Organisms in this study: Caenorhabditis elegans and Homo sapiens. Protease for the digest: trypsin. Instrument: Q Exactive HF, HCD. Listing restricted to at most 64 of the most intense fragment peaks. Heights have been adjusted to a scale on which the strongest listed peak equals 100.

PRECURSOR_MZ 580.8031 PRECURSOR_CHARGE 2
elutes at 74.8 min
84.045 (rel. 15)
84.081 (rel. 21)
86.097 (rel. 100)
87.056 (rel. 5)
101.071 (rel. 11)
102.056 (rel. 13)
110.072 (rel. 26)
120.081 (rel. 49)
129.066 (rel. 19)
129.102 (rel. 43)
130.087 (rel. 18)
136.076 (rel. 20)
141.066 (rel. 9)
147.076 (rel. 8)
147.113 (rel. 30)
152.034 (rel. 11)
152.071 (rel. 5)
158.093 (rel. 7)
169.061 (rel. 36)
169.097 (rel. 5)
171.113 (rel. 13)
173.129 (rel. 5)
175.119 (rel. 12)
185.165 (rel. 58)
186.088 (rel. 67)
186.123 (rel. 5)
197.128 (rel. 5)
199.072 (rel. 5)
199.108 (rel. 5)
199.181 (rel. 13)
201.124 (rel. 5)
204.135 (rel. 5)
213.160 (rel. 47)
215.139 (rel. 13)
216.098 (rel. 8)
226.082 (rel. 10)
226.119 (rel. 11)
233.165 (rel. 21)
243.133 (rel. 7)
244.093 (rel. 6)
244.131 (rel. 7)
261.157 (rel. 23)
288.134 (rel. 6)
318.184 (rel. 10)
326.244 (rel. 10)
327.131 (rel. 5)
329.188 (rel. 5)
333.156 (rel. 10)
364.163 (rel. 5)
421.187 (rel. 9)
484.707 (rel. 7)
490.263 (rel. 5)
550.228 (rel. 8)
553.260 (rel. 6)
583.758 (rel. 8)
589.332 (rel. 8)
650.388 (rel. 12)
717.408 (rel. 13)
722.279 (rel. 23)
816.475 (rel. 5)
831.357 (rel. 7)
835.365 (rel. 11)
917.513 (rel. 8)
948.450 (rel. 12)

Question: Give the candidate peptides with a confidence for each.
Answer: IVLIGDEGC[Carbamidomethyl]GK
Probability correct: 99%

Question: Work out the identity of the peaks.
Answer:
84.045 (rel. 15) [immonium E-H2O]
84.081 (rel. 21) [immonium K-NH3]
86.097 (rel. 100) [immonium L/I]
87.056 (rel. 5) [unassigned]
101.071 (rel. 11) [unassigned]
102.056 (rel. 13) [immonium E]
110.072 (rel. 26) [unassigned]
120.081 (rel. 49) [unassigned]
129.066 (rel. 19) [unassigned]
129.102 (rel. 43) [y1-H2O]
130.087 (rel. 18) [y1-NH3]
136.076 (rel. 20) [unassigned]
141.066 (rel. 9) [unassigned]
147.076 (rel. 8) [unassigned]
147.113 (rel. 30) [y1]
152.034 (rel. 11) [unassigned]
152.071 (rel. 5) [unassigned]
158.093 (rel. 7) [unassigned]
169.061 (rel. 36) [unassigned]
169.097 (rel. 5) [unassigned]
171.113 (rel. 13) [unassigned]
173.129 (rel. 5) [unassigned]
175.119 (rel. 12) [unassigned]
185.165 (rel. 58) [a2]
186.088 (rel. 67) [unassigned]
186.123 (rel. 5) [y2-H2O]
197.128 (rel. 5) [unassigned]
199.072 (rel. 5) [unassigned]
199.108 (rel. 5) [unassigned]
199.181 (rel. 13) [unassigned]
201.124 (rel. 5) [unassigned]
204.135 (rel. 5) [y2]
213.160 (rel. 47) [b2]
215.139 (rel. 13) [unassigned]
216.098 (rel. 8) [unassigned]
226.082 (rel. 10) [unassigned]
226.119 (rel. 11) [unassigned]
233.165 (rel. 21) [unassigned]
243.133 (rel. 7) [unassigned]
244.093 (rel. 6) [unassigned]
244.131 (rel. 7) [unassigned]
261.157 (rel. 23) [unassigned]
288.134 (rel. 6) [unassigned]
318.184 (rel. 10) [unassigned]
326.244 (rel. 10) [b3]
327.131 (rel. 5) [unassigned]
329.188 (rel. 5) [unassigned]
333.156 (rel. 10) [unassigned]
364.163 (rel. 5) [y3]
421.187 (rel. 9) [y4]
484.707 (rel. 7) [unassigned]
490.263 (rel. 5) [unassigned]
550.228 (rel. 8) [y5]
553.260 (rel. 6) [unassigned]
583.758 (rel. 8) [unassigned]
589.332 (rel. 8) [unassigned]
650.388 (rel. 12) [unassigned]
717.408 (rel. 13) [unassigned]
722.279 (rel. 23) [y7]
816.475 (rel. 5) [unassigned]
831.357 (rel. 7) [unassigned]
835.365 (rel. 11) [y8]
917.513 (rel. 8) [unassigned]
948.450 (rel. 12) [y9]

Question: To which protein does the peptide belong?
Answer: Mitochondrial Rho GTPase 1 (miro-1, Q94263, Caenorhabditis elegans), residues 12 to 22.

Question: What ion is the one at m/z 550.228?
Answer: The ion observed at m/z 550.228 is y5. It represents the last 5 residues (EGCGK), charge 1+.